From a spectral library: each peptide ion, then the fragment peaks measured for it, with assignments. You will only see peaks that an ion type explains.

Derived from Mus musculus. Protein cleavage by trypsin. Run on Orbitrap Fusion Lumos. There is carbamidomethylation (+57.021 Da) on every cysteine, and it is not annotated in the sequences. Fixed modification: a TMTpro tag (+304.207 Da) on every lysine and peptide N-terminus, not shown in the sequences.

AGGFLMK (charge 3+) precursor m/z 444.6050
-----
120.081 43.7 <imm(F)>
291.684 1.3 <y2^2+>
305.214 14.7 <intact tag>
348.257 4.8 <a1>
376.252 18.6 <b1>
433.273 16.6 <b2>
451.320 94.6 <y1>
462.299 8.7 <a3>
490.294 100.0 <b3>
582.360 55.1 <y2>
609.368 79.5 <a4>
619.359 1.4 <b4-18>
637.362 92.6 <b4>
695.444 3.4 <y3>
722.451 7.4 <a5>
750.446 12.4 <b5>
-----
Reliability: 0.99

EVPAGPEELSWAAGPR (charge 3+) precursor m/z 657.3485
-----
155.081 11.0 <int GP>
159.091 14.2 <imm(W)>
169.097 3.3 <int PA>
175.119 10.0 <y1>
199.108 12.6 <int PE-28>
226.118 6.6 <int PAG>
227.102 25.3 <int PE>
255.145 10.5 <y2-17>
259.092 3.3 <int EE>
272.172 5.2 <y2>
284.124 9.9 <int GPE>
305.214 14.9 <intact tag>
312.167 11.9 <y3-17>
329.193 13.2 <y3>
345.155 3.5 <int SWA>
356.145 17.3 <int PEE>
383.203 7.2 <y4-17>
400.230 15.1 <y4>
406.262 10.0 <a1>
413.166 3.9 <int GPEE>
434.257 54.6 <b1>
452.214 4.1 <int PAGPE>
471.267 25.7 <y5>
505.330 14.2 <a2>
533.325 100.0 <b2>
581.257 3.8 <int PAGPEE>
630.378 5.0 <b3>
673.420 8.3 <a4>
701.415 41.7 <b4>
744.378 71.0 <y7>
758.436 70.5 <b5>
857.462 33.2 <y8>
968.492 7.8 <y9-18>
984.531 3.7 <b7>
986.504 28.7 <y9>
1097.536 9.5 <y10-18>
1113.572 5.1 <b8>
1115.546 18.1 <y10>
1212.599 9.1 <y11>
1269.621 6.0 <y12>
1340.656 3.8 <y13>
-----
Reliability: 0.99

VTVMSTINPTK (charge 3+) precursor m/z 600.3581
-----
212.103 7.1 <int NP>
228.134 8.2 <int IN>
305.214 38.7 <intact tag>
325.187 5.6 <int INP>
325.214 12.7 <y3^2+>
404.283 27.1 <b1>
451.320 76.7 <y1>
487.320 11.5 <b2-18>
505.331 36.0 <b2>
534.357 6.1 <y2-18>
552.368 33.4 <y2>
576.404 7.1 <a3>
586.388 14.3 <b3-18>
604.399 100.0 <b3>
631.410 4.8 <y3-18>
649.420 60.4 <y3>
735.440 33.2 <b4>
763.463 19.0 <y4>
804.461 30.4 <b5-18>
822.470 19.1 <b5>
905.508 39.6 <b6-18>
923.518 13.6 <b6>
-----
Reliability: 0.99

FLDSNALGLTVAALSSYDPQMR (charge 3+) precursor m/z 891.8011
-----
120.081 45.8 <imm(F)>
136.076 35.2 <imm(Y)>
158.092 4.7 <y1-17>
175.119 13.0 <y1>
197.128 4.9 <int LT-18>
201.123 5.2 <int TV>
215.139 4.5 <int LT>
226.118 10.5 <int PQ>
254.150 8.1 <int GLT-18>
272.160 5.7 <int GLT>
305.214 13.7 <intact tag>
452.283 12.2 <b1>
514.244 6.9 <y4-17>
531.270 100.0 <y4>
565.366 10.6 <b2>
680.392 19.0 <b3>
767.425 8.8 <b4>
881.467 29.8 <b5>
896.391 9.2 <y7>
952.504 90.2 <b6>
983.424 15.8 <y8>
1065.588 25.7 <b7>
1096.506 7.8 <y9>
1122.609 29.7 <b8>
1167.544 10.2 <y10>
1238.580 10.9 <y11>
1318.729 6.4 <b10-18>
-----
Reliability: 0.99